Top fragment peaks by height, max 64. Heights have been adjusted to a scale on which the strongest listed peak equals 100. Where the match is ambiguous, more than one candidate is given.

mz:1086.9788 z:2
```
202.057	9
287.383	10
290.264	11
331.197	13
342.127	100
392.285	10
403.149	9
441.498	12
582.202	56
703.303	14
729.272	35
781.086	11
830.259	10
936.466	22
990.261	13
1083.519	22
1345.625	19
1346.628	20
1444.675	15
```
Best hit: [Gln->pyro-Glu]-QEPEDFVDFFSSESSKPSK
Probability correct: 90%
Formula: C97H137N21O36; Theoretical neutral mass: 2171.9535 Da; Precursor error: -4.8 ppm; Explained intensity: 74%; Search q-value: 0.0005; Neutral mass: 2171.943 Da; Order not shown by the fragments: Q1-D5, D8-F9, S11-K16, P17-K19
Assignments: y3 (331.197), internal PED (342.127), b5 (582.202), b6 (729.272), y9 (936.466), y10 (1083.519), y12 (1345.625), y12 isotope (1346.628), y13 (1444.675)

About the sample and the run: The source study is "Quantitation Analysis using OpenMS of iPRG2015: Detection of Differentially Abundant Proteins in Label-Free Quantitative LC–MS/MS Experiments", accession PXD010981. The analysed material came from Saccharomyces cerevisiae. The digesting enzyme was trypsin. Fragmentation: HCD; instrument: Q Exactive.